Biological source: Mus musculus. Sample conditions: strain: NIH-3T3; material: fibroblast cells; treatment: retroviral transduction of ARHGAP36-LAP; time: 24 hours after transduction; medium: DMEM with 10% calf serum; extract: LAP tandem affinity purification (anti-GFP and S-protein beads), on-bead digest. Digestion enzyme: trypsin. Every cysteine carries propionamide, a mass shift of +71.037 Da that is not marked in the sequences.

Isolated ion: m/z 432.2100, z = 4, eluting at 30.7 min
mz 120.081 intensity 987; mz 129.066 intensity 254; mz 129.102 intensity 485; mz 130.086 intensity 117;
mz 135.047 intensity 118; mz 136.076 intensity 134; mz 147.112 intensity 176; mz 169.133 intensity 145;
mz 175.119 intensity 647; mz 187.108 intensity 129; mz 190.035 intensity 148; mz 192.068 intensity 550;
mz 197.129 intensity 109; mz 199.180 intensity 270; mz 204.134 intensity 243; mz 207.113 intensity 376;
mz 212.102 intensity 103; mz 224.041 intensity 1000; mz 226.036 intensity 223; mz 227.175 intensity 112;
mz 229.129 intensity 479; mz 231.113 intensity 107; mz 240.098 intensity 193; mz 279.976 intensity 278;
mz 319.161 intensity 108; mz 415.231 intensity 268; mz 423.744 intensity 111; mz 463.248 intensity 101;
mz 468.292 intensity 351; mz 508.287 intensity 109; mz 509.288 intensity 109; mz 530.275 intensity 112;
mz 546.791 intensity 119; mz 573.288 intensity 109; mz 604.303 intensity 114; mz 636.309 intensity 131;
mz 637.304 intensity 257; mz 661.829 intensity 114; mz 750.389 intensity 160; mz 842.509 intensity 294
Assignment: EQFNDFRDLNKDGK (90%)
Modified residues: none | Molecular formula: C74H112N22O26 | Calculated monoisotopic mass: 1724.8118 Da | Backbone bonds with an ion: 5 of 13 | Precursor neutral mass: 1724.811 Da | Stretches of unproven order: E1-N4, F6-K11
Labelled peaks:
immonium F: 120.081
y1-H2O: 129.102
y1-NH3: 130.086
y1: 147.112
y2-NH3: 187.108
y2: 204.134
b2-H2O: 240.098
y3: 319.161
y9^2: 546.791
y10^2: 604.303